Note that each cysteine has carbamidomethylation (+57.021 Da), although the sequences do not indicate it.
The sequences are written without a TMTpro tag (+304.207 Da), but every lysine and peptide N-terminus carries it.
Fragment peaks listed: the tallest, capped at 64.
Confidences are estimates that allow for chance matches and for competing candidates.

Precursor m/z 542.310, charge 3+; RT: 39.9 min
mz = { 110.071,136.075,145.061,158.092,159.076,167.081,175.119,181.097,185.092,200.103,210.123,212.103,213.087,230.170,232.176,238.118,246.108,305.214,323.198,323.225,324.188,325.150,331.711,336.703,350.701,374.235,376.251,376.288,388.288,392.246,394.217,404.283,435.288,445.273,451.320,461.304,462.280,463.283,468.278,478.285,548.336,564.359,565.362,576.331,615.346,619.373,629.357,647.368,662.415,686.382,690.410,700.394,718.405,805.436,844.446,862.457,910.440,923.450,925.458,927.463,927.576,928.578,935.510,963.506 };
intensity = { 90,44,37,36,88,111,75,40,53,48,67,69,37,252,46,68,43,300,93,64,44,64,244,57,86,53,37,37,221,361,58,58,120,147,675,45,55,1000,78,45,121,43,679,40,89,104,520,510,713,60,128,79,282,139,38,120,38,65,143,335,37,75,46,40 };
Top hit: SAPSASGTPNK
Assignment confidence: firm
Chemical formula: C57[13C]14H119N15[15N]4O23
Calculated mass: 1623.9077 Da
Intensity explained: 72%
Bonds covered: 9 of 10
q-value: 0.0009
Protein match: Caldesmon 1 (Cald1, E9QA15)
Residues: 698-708
Measured neutral mass: 1623.908 Da
Cleavage: one end was not made by the enzyme
Order taken from the database: P3-S4
Identified fragments: internal-SG = 145.061; internal-SA = 159.076; internal-PS-H2O = 167.081; internal-PS = 185.092; internal-PN = 212.103; internal-SAS = 246.108; cleaved tag = 305.214; y3-NH3^2 = 323.198; y3^2 = 331.711; b1 = 392.246; a2 = 435.288; b2-H2O = 445.273; y1 = 451.320; b2 = 463.283; y2-NH3 = 548.336; y2 = 565.362; a4 = 619.373; b4-H2O = 629.357; b4 = 647.368; y3 = 662.415; a5 = 690.410; b5-H2O = 700.394; b5 = 718.405; b6 = 805.436; b7-H2O = 844.446; b7 = 862.457; a8 = 935.510; b8 = 963.506

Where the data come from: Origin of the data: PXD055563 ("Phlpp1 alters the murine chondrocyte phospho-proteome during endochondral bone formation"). The sample derives from Mus musculus. Sample details: material: chondrocytes; extract: total protein (unenriched); fraction: 05. Proteins were proteolysed with trypsin. The mass spectrometer used for acquisition was Orbitrap Fusion Lumos.